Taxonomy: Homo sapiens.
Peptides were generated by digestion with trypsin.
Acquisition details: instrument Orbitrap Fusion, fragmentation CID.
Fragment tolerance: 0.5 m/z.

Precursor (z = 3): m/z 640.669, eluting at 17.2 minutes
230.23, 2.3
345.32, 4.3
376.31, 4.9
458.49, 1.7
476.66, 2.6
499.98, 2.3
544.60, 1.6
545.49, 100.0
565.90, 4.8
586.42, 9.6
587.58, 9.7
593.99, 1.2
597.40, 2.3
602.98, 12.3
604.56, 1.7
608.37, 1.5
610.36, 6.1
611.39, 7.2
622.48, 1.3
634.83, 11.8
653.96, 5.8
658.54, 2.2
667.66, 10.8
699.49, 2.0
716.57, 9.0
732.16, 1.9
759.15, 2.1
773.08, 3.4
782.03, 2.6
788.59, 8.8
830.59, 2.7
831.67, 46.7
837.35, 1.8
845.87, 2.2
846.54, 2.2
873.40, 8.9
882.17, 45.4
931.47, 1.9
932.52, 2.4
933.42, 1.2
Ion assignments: none made
Hits: unassigned
Precursor neutral mass: 1918.985 Da